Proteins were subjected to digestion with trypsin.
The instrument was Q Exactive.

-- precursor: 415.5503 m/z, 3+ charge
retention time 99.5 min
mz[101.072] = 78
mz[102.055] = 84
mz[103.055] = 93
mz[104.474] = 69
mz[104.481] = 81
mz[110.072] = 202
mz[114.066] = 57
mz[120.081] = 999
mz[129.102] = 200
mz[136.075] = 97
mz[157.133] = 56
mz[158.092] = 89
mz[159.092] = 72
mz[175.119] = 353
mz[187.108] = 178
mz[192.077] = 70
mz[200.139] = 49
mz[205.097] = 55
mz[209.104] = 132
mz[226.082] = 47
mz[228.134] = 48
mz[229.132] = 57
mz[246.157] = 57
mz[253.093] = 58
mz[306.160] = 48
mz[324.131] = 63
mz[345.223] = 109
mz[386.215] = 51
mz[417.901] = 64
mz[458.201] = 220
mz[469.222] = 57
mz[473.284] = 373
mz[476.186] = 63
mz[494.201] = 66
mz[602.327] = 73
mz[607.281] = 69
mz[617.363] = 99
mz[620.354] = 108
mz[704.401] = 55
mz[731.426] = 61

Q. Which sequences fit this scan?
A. AHDTSLFGAVAR (secure)

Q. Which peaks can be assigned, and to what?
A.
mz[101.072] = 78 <?>
mz[102.055] = 84 <?>
mz[103.055] = 93 <?>
mz[104.474] = 69 <?>
mz[104.481] = 81 <?>
mz[110.072] = 202 <H immonium>
mz[114.066] = 57 <?>
mz[120.081] = 999 <F immonium>
mz[129.102] = 200 <?>
mz[136.075] = 97 <?>
mz[157.133] = 56 <?>
mz[158.092] = 89 <y1-17>
mz[159.092] = 72 <?>
mz[175.119] = 353 <y1>
mz[187.108] = 178 <?>
mz[192.077] = 70 <?>
mz[200.139] = 49 <?>
mz[205.097] = 55 <internal FG>
mz[209.104] = 132 <b2>
mz[226.082] = 47 <?>
mz[228.134] = 48 <internal GAV>
mz[229.132] = 57 <y2-17>
mz[246.157] = 57 <y2>
mz[253.093] = 58 <internal HD>
mz[306.160] = 48 <?>
mz[324.131] = 63 <b3>
mz[345.223] = 109 <y3>
mz[386.215] = 51 <?>
mz[417.901] = 64 <?>
mz[458.201] = 220 <?>
mz[469.222] = 57 <?>
mz[473.284] = 373 <y5>
mz[476.186] = 63 <?>
mz[494.201] = 66 <b5-18>
mz[602.327] = 73 <?>
mz[607.281] = 69 <b6-18>
mz[617.363] = 99 <?>
mz[620.354] = 108 <y6>
mz[704.401] = 55 <?>
mz[731.426] = 61 <?>

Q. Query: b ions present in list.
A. b2 and b3.

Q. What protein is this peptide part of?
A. DNA 3'-5' helicase (L490_1985, A0ABR4RCE1), residues 427 to 438.

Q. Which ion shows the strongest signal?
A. Identity of m/z 120.081: F immonium - the immonium ion of phenylalanine.